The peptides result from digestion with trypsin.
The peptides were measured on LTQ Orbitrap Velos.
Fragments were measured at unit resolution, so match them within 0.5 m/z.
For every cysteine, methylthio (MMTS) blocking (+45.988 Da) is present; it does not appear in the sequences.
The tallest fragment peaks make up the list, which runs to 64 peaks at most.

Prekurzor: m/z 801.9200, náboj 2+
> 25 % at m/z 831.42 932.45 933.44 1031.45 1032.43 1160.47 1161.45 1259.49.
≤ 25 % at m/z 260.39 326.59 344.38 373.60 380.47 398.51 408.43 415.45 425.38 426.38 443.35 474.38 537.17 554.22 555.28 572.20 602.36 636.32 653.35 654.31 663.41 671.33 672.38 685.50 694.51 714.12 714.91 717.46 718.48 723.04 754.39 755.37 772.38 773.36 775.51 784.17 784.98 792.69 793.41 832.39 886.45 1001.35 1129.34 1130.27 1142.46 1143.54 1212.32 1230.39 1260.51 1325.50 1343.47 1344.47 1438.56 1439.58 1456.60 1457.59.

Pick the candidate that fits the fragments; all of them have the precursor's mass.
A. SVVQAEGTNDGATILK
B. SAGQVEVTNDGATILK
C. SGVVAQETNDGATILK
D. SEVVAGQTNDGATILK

Answer: B (SAGQVEVTNDGATILK).

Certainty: firm
Peak assignments: 425.38 b5-H2O, 426.38 b5-NH3, 443.35 b5, 474.38 y4, 554.22 b6-H2O, 572.20 b6, 602.36 y6, 653.35 b7-H2O, 671.33 b7, 672.38 b7 isotope, 694.51 y13++, 717.46 y7, 718.48 y7 isotope, 723.04 y14++, 754.39 b8-H2O, 772.38 b8, 773.36 b8 isotope, 792.69 precursor-H2O++, 831.42 y8, 832.39 y8 isotope, 886.45 b9, 932.45 y9, 933.44 y9 isotope, 1001.35 b10, 1031.45 y10, 1032.43 y10 isotope, 1129.34 b12, 1130.27 b12 isotope, 1142.46 y11-H2O, 1160.47 y11, 1161.45 y11 isotope, 1230.39 b13, 1259.49 y12, 1260.51 y12 isotope, 1325.50 b14-H2O, 1343.47 b14, 1344.47 b14 isotope, 1438.56 b15-H2O, 1439.58 b15-NH3, 1456.60 b15, 1457.59 b15 isotope